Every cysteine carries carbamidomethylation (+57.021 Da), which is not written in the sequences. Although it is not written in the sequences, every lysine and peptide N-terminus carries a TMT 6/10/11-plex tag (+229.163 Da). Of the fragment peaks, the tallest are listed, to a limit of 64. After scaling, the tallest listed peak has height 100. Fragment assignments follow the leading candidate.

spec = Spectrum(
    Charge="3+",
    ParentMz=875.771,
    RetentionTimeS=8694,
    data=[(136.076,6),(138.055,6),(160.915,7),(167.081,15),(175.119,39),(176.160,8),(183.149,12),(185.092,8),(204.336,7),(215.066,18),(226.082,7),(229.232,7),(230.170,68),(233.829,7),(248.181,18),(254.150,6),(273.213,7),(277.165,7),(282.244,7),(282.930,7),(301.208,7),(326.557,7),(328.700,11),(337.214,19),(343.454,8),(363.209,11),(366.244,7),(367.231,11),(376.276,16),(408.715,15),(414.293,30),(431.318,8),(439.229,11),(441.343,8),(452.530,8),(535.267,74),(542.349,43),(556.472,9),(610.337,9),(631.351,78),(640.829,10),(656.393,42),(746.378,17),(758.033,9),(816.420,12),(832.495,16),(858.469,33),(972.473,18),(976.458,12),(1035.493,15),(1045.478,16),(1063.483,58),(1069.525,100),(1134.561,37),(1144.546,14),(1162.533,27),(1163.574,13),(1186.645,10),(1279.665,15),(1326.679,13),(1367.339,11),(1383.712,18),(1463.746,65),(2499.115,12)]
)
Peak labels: y1 +R = 175.119, y7 = 631.351, y8 +D = 746.378, y10 +PE = 972.473, y11 +P = 1069.525, y11 2+ = 535.267, y13 +PL = 1279.665, y15 +PS = 1463.746, b1 +A = 301.208, b2 +L = 414.293, b3 +Q = 542.349, b4 +N = 656.393, b5 +C = 816.420, b6 +C = 976.458, b7 +S = 1063.483, b7-H2O = 1045.478, b8-H2O = 1144.546, a1 = 273.213, a7 = 1035.493, int PS-H2O = 167.081, int PS = 185.092, intact tag = 230.170
Peptide call: ALQNCCSVPSPLPPEDAGTGGLR [0.99]
Molecular formula: C107[13C]4H182N31[15N]O37S2 | Bonds covered: 14 of 22 | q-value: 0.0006 | Neutral mass: 2624.291 Da | Residues whose order the peaks leave open: P9-S10, P11-L12, P14-E15, A17-L22

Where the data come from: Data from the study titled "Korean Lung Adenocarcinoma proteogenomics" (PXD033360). The sample material stems from Homo sapiens. The sample: material: lung tissue; clinical group: never-smoker lung adenocarcinoma without EGFR or ALK alteration; extract: tryptic peptides, high-pH reversed-phase fraction, global proteome; fraction: 9. Digested with trypsin. Note that the data were acquired on Q Exactive with HCD fragmentation.